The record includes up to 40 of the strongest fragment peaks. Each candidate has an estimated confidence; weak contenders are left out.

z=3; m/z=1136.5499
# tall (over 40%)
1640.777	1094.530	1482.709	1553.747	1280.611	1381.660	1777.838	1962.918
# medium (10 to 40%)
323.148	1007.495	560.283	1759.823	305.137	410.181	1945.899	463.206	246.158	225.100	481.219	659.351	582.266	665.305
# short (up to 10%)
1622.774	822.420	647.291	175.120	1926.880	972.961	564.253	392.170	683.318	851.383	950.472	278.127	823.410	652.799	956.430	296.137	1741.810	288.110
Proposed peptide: NAHSATTWSGQYVGGAEARINTQWLLTSGTTE
Confidence: fairly confident
Close rivals: nothing close
Monoisotopic mass: 3406.6178 Da
Explained intensity: 23%
Bonds covered: 8 of 31
Protein: Streptavidin (P22629)
Location: 109-140
Observed mass: 3406.628 Da
Explained peaks: 278.127 [AHS-H2O internal]; 296.137 [AHS internal]; 305.137 [b3-H2O]; 323.148 [b3]; 392.170 [b4-H2O]; 410.181 [b4]; 463.206 [b5-H2O]; 481.219 [b5]; 564.253 [b6-H2O]; 582.266 [b6]; 652.799 [b12++]; 665.305 [b7-H2O]; 683.318 [b7]; 851.383 [b8-H2O]; 956.430 [b9]; 972.961 [b19++]; 1926.880 [b19-H2O]

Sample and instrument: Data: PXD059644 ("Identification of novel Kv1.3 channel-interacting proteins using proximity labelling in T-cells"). The specimen is from Homo sapiens. Sample details: strain: Jurkat clone E6-1; material: cells; medium: RPMI-1640 with 10% FBS. Enzyme used for proteolysis: trypsin. MS used: Q Exactive. These are deconvoluted peaks, so an ion of higher charge, the precursor included, can appear at its 1+ m/z.